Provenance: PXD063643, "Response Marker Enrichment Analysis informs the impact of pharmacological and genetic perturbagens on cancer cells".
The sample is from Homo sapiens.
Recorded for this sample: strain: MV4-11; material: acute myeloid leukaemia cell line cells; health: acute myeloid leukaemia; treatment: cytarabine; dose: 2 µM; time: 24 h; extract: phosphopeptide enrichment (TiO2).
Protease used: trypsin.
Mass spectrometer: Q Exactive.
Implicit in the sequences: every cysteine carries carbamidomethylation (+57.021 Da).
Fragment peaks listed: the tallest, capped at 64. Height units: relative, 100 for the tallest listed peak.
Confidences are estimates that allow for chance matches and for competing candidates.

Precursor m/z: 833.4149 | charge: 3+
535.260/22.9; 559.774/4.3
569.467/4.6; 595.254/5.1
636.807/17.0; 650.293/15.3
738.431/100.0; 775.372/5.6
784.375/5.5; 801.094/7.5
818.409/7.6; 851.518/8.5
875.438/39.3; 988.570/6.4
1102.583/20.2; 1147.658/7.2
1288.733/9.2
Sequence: KS[+79.9663]PTMEQAVQTASAHLPAPAAVGR
Estimated confidence: 40%
Other candidates: KSPTMEQAVQTAS[+79.9663]AHLPAPAAVGR (10%); KSPT[+79.9663]MEQAVQTASAHLPAPAAVGR (5%); KSPTMEQAVQT[+79.9663]ASAHLPAPAAVGR (5%); another sequence or form (40%)
Too few site-determining ions to place the modification firmly.
Observed mass: 2497.223 Da
Matched peaks (best match): y8 at 738.431 | y9 at 851.518 | y10 at 988.570 | b7-H3PO4 at 784.375 | b15-H3PO4 2+ at 775.372